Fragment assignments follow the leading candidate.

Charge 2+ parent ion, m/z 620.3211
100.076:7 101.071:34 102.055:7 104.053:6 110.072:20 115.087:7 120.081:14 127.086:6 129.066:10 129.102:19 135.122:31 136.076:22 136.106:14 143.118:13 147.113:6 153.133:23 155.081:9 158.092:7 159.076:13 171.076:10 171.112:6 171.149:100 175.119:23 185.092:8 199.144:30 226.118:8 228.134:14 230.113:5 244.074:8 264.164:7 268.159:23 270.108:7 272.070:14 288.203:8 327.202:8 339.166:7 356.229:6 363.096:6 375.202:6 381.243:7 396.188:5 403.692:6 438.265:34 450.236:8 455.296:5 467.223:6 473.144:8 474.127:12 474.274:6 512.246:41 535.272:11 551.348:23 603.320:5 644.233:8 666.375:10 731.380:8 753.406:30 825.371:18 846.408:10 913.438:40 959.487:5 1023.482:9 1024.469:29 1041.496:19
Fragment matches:
101.07,imm(Q)
135.12,y1-18
136.11,y1-17
143.12,int LG-28
153.13,y1
171.11,int LG
171.15,a2
199.14,b2
228.13,int VQ
268.16,y2
327.20,b3
363.10,int C[Carbamidomethyl]SD
381.24,y3
438.27,y4
512.25,y9-18^2
551.35,y5
666.38,y6
753.41,y7
913.44,y8
1023.48,y9-18
1024.47,y9-17
1041.50,y9
First choice: VVQC[Carbamidomethyl]SDLGLDK[Label:13C(6)]
Certainty: 0.99
Monoisotopic mass: 1238.6272 Da | Explained intensity: 58% | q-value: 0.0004 | Precursor neutral mass: 1238.628 Da | Order not fixed by the main ion series: none

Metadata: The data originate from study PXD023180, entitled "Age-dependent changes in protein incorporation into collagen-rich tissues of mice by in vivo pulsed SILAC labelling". Sample origin: Mus musculus. Recorded for this sample: treatment: pulsed SILAC heavy lysine diet. Enzymatic digestion was performed using trypsin. Fragmentation by HCD.